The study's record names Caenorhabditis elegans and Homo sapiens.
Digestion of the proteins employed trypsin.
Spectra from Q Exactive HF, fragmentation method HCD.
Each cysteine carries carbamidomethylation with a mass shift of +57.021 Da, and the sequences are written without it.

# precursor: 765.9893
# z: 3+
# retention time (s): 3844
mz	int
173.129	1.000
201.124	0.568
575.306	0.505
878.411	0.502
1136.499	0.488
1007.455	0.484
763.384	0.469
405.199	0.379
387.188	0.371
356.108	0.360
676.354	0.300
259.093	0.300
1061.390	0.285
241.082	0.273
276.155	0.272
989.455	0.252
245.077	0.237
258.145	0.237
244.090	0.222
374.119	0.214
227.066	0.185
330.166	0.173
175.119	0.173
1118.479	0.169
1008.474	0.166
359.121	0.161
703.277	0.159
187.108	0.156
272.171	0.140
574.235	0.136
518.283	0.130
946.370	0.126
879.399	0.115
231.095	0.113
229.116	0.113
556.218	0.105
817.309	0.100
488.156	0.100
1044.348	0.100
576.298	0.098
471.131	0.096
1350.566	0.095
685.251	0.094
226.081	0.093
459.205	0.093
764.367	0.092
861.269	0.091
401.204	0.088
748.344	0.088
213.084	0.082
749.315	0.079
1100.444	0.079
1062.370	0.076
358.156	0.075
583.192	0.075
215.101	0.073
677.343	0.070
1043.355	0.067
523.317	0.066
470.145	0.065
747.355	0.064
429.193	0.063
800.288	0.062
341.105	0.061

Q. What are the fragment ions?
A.
  276.155 y2 +EK
  405.199 y3 +E
  518.283 y4 +I
  575.306 y5 +G
  676.354 y6 +T
  763.384 y7 +S
  878.411 y8 +D
  1007.455 y9 +E
  1136.499 y10 +E
  201.124 b2 +TV
  330.166 b3 +E
  459.205 b4 +E
  574.235 b5 +D
  703.277 b6 +E
  946.370 b8 +NE
  1061.390 b9 +D
  258.145 y2-H2O
  387.188 y3-H2O
  989.455 y9-H2O
  1118.479 y10-H2O
  556.218 b5-H2O
  800.288 b7-NH3
  173.129 a2
  187.108 internal-DV-CO
  215.101 internal-DV
  227.066 internal-ED-H2O
  241.082 internal-EE-H2O
  245.077 internal-ED
  259.093 internal-EE
  356.108 internal-EED-H2O
  359.121 internal-DEN
  374.119 internal-EED
  401.204 internal-TGIE

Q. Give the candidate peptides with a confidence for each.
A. TVEEDENEDVEEDSTGIEEK - high